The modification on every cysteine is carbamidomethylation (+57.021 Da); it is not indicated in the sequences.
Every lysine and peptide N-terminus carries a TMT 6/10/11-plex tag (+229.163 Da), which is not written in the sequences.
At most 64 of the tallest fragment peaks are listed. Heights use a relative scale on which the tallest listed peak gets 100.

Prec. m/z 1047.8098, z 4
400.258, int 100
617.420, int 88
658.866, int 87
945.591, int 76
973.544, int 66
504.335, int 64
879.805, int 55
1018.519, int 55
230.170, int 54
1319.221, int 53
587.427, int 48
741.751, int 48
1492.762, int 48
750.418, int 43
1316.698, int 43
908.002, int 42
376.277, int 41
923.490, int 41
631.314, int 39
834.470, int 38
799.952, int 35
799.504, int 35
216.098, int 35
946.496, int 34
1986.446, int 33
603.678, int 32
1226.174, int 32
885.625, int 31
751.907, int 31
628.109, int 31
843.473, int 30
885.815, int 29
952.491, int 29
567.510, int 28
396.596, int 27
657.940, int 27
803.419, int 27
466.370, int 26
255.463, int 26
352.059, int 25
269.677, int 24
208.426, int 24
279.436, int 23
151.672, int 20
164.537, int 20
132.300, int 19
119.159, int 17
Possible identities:
* KPDQPYEWLSYKEVADMSECVGSALIQK (firm)
Modifications: only the fixed ones | Formula: C177[13C]16H303N39[15N]4O55S2 | Mass error: +0.2 ppm | Share of listed intensity explained: 54% | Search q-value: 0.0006 | From protein: Long-chain-fatty-acid--CoA ligase (ACSL1, A0ABI7X0R7)
Labelled peaks:
216.098 → int(GSA)
230.170 → cleaved tag
376.277 → y1+
400.258 → b3++
504.335 → y2+
587.427 → b1+
617.420 → y3+
658.866 → b7++
741.751 → b12+++
751.907 → b8++
799.504 → b3+
879.805 → b16+++
923.490 → b17+++
945.591 → y7+
952.491 → b18+++
1226.174 → b14++
1316.698 → y10-NH3+
1319.221 → b16++
1492.762 → b19++

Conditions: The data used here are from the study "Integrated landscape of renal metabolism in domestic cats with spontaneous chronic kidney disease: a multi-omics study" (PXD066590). Material from Felis catus was analysed. Experimental condition: material: kidney medulla. Enzyme used for proteolysis: trypsin. Analysis was carried out on Orbitrap Fusion Lumos.